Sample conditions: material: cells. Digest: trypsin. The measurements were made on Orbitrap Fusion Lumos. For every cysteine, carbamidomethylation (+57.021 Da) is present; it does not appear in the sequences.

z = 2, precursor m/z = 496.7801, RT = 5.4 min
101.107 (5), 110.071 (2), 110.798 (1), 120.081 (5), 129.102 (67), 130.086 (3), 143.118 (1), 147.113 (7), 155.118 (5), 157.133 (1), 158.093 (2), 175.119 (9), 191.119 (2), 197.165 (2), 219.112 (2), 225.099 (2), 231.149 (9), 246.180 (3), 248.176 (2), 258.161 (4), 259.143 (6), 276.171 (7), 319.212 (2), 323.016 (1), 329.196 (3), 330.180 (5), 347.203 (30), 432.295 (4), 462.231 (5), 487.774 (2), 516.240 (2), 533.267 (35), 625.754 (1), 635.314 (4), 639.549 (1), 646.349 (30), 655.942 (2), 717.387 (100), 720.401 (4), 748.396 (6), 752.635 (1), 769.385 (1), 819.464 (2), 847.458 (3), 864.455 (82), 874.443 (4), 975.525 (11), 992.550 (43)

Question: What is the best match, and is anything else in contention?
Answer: KFAIADATR
How sure: 99%
Other possibilities: -

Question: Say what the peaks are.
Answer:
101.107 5 a1
110.071 2 ?
110.798 1 ?
120.081 5 imm. F
129.102 67 ?
130.086 3 ?
143.118 1 ?
147.113 7 ?
155.118 5 ?
157.133 1 ?
158.093 2 y1-NH3
175.119 9 y1
191.119 2 int FA-CO
197.165 2 ?
219.112 2 int FA
225.099 2 ?
231.149 9 ?
246.180 3 ?
248.176 2 a2
258.161 4 b2-H2O
259.143 6 b2-NH3
276.171 7 b2
319.212 2 a3
323.016 1 ?
329.196 3 b3-H2O
330.180 5 b3-NH3
347.203 30 b3
432.295 4 ?
462.231 5 y4
487.774 2 prec-H2O++
516.240 2 y5-NH3
533.267 35 y5
625.754 1 ?
635.314 4 ?
639.549 1 ?
646.349 30 b6
655.942 2 ?
717.387 100 b7
720.401 4 ?
748.396 6 ?
752.635 1 ?
769.385 1 ?
819.464 2 ?
847.458 3 ?
864.455 82 y8
874.443 4 ?
975.525 11 ?
992.550 43 prec

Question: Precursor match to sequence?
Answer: The error is +0.6 ppm relative to the theoretical m/z of 496.7798.